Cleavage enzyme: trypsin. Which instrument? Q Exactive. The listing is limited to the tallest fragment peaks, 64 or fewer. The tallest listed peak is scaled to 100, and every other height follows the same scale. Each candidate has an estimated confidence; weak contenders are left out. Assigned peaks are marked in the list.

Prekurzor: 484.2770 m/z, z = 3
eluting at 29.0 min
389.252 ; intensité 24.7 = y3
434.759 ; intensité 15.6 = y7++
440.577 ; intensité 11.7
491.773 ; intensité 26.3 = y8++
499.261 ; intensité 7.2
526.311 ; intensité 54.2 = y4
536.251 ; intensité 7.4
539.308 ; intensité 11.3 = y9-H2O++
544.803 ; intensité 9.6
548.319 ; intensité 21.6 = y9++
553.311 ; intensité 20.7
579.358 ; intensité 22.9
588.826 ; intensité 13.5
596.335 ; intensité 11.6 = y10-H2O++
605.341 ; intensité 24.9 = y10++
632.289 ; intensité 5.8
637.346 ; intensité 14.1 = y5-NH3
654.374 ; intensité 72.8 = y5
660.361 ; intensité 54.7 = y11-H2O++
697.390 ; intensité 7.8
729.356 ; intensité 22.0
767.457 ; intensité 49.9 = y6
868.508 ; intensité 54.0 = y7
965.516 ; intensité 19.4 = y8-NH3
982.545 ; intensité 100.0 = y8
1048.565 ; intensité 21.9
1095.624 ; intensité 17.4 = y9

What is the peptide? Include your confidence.
IQNLNTLQHTLR
Match confidence: 0.99
Other possibilities: none

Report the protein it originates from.
Sucrose synthase 1 (SUS1, P49040), residues 200 to 211; it is shared, with other genes numbering 4.

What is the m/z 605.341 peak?
m/z 605.341 is y10++: the last 10 residues (NLNTLQHTLR), charge 2+.

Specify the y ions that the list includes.
y3, y4, y5, y6, y7, y8, y9 and y10.